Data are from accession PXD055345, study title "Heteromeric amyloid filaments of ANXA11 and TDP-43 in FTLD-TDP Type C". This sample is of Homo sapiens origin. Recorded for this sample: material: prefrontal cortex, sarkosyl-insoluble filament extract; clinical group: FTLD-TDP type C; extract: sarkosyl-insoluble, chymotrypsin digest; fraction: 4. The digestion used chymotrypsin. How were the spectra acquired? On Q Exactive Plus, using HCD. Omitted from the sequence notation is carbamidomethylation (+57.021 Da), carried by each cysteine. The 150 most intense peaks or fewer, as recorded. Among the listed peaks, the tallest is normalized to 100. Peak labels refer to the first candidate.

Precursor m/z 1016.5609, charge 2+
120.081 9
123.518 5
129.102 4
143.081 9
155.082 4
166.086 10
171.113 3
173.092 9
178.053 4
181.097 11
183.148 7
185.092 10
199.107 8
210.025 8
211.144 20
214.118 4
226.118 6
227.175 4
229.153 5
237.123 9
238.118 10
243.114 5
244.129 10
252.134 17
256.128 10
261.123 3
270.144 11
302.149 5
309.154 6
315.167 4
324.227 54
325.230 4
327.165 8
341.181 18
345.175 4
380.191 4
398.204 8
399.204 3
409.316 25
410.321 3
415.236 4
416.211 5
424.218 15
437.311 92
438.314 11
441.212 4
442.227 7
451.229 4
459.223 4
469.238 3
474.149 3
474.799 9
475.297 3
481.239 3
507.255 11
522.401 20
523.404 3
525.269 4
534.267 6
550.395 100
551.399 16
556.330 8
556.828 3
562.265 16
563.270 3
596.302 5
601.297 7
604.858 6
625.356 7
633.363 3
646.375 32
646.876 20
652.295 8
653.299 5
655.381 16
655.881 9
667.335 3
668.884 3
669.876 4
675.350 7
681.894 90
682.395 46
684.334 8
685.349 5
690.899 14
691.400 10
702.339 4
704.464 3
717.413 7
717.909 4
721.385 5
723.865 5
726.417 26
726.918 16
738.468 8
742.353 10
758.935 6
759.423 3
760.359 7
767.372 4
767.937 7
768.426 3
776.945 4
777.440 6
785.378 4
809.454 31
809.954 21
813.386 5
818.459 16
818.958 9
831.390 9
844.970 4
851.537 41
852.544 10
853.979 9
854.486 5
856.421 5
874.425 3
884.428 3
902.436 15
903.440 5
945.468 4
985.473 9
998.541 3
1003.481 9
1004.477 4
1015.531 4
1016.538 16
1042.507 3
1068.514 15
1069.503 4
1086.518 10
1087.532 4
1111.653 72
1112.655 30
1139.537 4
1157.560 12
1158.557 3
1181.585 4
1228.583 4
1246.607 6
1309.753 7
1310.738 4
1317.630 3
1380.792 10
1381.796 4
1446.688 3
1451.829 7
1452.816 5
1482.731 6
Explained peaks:
- y1+ +F, 166.09
- y2+ +A, 237.12
- y12+, 1181.59
- y15+ +PGF, 1482.73
- b2+ +IP, 211.14
- b3+ +L, 324.23
- b4+ +I, 437.31
- b5+ +I, 550.40
- b7+ +PG, 704.46
- b8+ +F, 851.54
- b10+ +PY, 1111.65
- b12+ +PT, 1309.75
- b13+ +A, 1380.79
- b14+ +A, 1451.83
- a2+, 183.15
- a4+, 409.32
- a5+, 522.40
- internal-AAA, 214.12
- internal-TAA-H2O, 226.12
- internal-TAA, 244.13
- internal-PTA-H2O, 252.13
- internal-PTA, 270.14
- internal-PGF, 302.15
- internal-TAAA, 315.17
- internal-PTAA, 341.18
- internal-TAAT, 345.18
- internal-PGFP, 399.20
- internal-IPGF, 415.24
- internal-PTAAT, 442.23
- internal-PYPT, 459.22
- internal-PGFPY, 562.27
- internal-PYPTAA, 601.30
- F immonium, 120.08
- b3+ M+1, 325.23
- a4+ M+1, 410.32
- b4+ M+1, 438.31
- a5+ M+1, 523.40
- b5+ M+1, 551.40
- internal-PGFPY M+1, 563.27
- b8+ M+1, 852.54
- b10+ M+1, 1112.66
- b13+ M+1, 1381.80
Sequences that fit:
1) IPLIIPGFPYPTAATTAAAF, probable
2) PILIIPGFPYPTAATTAAAF, unlikely
Modifications: none
Elemental formula: C100H150N20O25
Error: -0.4 ppm
Cleavages seen: 12 of 19
Measured neutral mass: 2031.107 Da
Residues whose order the peaks leave open: I1-P2, P6-G7, P9-Y10, P11-T12, T15-A18